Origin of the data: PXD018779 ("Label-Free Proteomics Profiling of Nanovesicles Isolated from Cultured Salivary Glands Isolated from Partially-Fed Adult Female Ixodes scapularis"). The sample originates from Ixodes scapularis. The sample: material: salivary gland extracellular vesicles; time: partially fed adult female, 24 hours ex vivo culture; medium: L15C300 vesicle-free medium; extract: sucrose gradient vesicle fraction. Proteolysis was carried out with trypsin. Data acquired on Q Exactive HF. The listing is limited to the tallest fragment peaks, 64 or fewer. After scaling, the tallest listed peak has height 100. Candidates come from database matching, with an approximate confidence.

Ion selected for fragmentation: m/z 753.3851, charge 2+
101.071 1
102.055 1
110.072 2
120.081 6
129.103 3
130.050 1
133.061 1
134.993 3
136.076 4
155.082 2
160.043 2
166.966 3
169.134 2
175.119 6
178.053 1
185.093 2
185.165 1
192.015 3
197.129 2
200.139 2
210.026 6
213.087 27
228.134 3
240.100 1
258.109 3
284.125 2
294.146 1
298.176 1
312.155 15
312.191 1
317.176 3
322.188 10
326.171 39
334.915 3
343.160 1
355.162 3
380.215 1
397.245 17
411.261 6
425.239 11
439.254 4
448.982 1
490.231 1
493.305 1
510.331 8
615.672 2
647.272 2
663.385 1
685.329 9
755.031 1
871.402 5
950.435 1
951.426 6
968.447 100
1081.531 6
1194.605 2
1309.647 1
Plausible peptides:
1. VPDLIPGEAYEFR (prob. 0.99)
Error: -0.4 ppm
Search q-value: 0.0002
Order taken from the database: V1-P2, G7-E8, A9-E11
Peaks accounted for: 968.447: y8+ | 326.171: int. PDL | 213.087: int. PD | 397.245: a4+ | 312.155: b3+ | 425.239: b4+ | 322.188: y2+ | 685.329: y5+ | 951.426: y8-NH3+ | 1081.531: y9+ | 120.081: immonium F | 175.119: y1+ | 871.402: y7+ | 439.254: int. PDLI | 136.076: immonium Y | 355.162: int. PGEA | 258.109: int. GEA | 169.134: a2+ | 197.129: b2+ | 284.125: int. PGE | 155.082: int. PG | 185.093: int. PD-CO | 1194.605: y10+ | 240.100: int. GEA-H2O | 1309.647: y11+ | 950.435: y8-H2O+ | 102.055: immonium E | 294.146: b3-H2O+